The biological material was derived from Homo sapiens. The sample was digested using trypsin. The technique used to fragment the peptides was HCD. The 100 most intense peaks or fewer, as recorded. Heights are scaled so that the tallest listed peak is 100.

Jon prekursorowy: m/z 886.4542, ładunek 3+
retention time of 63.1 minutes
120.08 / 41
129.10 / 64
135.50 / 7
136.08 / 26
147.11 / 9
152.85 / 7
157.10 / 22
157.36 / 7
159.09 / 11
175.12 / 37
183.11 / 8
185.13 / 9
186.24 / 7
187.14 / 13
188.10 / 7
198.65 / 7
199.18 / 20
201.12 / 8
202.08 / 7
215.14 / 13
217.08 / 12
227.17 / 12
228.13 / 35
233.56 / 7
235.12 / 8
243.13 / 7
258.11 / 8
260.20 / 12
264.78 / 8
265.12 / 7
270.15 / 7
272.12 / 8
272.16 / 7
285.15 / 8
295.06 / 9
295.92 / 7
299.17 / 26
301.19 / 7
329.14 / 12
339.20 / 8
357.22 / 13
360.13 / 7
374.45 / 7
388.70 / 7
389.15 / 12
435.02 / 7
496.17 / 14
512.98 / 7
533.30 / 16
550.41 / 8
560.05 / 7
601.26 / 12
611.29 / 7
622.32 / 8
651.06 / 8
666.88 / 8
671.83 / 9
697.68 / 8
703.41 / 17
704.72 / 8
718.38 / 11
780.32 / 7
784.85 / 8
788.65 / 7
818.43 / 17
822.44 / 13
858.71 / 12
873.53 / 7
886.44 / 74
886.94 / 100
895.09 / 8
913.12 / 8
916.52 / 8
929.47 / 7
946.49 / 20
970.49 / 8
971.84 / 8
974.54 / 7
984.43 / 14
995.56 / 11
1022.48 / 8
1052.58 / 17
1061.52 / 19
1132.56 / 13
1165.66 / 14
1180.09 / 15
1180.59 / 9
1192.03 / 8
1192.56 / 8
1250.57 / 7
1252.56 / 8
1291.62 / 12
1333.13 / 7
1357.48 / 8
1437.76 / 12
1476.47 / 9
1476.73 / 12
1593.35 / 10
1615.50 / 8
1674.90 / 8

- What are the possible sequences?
  - [+43.0058]-LAALQGRLEGLGSSEADQDGLASTVR	confident

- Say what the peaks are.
  129.10  a1
157.10  b1
175.12  y1
228.13  b2
272.16  internal LAS
299.17  b3
357.22  y3-H2O
533.30  y5
703.41  y7
818.43  y8
929.47  y9-NH3
946.49  y9
995.56  b9
1052.58  b10
1061.52  y10
1132.56  y11
1165.66  b11
1180.09  y23 2+
1180.59  y23 2+ isotope

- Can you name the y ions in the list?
  y1, y5, y7, y8, y9, y10, y11 and y23.

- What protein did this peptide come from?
  Cytoskeleton-associated protein 4 (CKAP4, Q07065), residues 448 to 473.

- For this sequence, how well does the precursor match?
  The deviation from the calculated m/z of 886.4545 is -0.3 ppm.